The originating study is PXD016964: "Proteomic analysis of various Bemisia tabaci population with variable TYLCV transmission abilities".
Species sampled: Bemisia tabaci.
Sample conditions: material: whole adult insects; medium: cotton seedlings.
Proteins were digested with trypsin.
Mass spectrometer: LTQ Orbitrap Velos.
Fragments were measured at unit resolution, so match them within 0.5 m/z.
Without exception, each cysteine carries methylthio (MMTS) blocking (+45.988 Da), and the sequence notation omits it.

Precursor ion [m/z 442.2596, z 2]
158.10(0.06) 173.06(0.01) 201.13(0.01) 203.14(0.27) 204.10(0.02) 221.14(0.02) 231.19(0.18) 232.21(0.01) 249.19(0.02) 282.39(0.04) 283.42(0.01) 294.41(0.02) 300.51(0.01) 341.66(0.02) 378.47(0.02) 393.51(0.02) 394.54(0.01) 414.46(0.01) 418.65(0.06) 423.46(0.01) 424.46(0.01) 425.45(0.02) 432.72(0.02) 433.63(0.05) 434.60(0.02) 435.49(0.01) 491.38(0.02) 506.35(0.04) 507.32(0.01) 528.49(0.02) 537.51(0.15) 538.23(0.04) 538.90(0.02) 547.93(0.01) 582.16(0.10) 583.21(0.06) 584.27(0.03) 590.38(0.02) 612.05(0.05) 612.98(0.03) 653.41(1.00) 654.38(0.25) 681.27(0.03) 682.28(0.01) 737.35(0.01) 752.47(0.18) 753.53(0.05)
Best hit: MVFLVFK (0.99)
PTMs: none; Elemental formula: C45H70N8O8S; Intensity explained: 65%; Bond coverage: 4 of 6; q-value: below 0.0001; Measured neutral mass: 882.505 Da
Annotation: y3+ 393.51; y4+ 506.35; y5+ 653.41; y6+ 752.47; b2+ 231.19; b4+ 491.38; a2+ 203.14; y4+ isotope 507.32; y5+ isotope 654.38; y6+ isotope 753.53